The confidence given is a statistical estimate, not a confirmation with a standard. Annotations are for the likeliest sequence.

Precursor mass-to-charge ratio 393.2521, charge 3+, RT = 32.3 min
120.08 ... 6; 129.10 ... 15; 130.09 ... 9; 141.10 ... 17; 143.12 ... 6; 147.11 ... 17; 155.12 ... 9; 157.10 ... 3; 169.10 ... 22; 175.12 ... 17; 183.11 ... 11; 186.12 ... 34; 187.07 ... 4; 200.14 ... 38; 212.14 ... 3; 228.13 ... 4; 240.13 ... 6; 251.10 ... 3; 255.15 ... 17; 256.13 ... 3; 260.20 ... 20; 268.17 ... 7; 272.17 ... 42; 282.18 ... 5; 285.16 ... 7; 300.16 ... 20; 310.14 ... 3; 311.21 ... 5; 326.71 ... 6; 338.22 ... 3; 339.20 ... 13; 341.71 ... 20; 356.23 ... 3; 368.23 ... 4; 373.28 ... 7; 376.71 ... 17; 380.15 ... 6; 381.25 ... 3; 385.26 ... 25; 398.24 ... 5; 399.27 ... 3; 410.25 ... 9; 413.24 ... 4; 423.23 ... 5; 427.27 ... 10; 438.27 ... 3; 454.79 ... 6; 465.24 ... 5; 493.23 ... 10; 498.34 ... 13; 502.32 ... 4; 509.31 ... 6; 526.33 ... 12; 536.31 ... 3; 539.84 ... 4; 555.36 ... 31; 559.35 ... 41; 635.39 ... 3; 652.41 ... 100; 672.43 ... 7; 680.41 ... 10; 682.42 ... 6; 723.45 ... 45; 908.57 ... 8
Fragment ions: 652.41 y(6), 723.45 y(7), 272.17 y(2), 555.36 y(5), 385.26 y(3), 169.10 int(AP), 255.15 y(2)-NH3, 175.12 y(1), 141.10 int(AP-CO), 129.10 a(2), 498.34 y(4), 339.20 int(APGI), 526.33 b(5), 427.27 int(GLK[Carbamidomethyl]A), 680.41 b(7), 908.57 y(8), 268.17 int(PGI), 326.71 y(6)²⁺, 509.31 b(5)-NH3, 454.79 y(8)²⁺, 368.23 y(3)-NH3, 502.32 b(10)²⁺, 539.84 y(10)²⁺, 381.25 int(PGII), 635.39 y(6)-NH3, 157.10 b(2), 356.23 int(GLK[Carbamidomethyl]), 438.27 b(4)-NH3
Likeliest peptide: VGLK[Carbamidomethyl]APGIIPR - 90%
PTMs: carbamidomethylation on K4
Share of listed intensity explained: 55%
Bond coverage: 10 of 10
Protein: ATP synthase F(1) complex subunit alpha, mitochondrial (Atp5f1a, Q03265)
Residues: 172-182
Taxon: Mus musculus

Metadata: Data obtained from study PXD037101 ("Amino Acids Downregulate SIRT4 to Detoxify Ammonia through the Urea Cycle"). The sample was taken from Mus musculus. The study asks how amino acids regulate ammonia removal and shows that SIRT4 removes lysine carbamylation from ornithine transcarbamylase (OTC K307) to inactivate it. These two runs are carbamyl-lysine-enriched peptide analyses of mouse liver, used to screen for carbamylated proteins. Sample details: material: liver; extract: carbamyl-lysine peptide immunoenrichment. Cleavage enzyme: trypsin. The mass spectrometer used was Orbitrap Fusion Lumos, with HCD as the fragmentation method.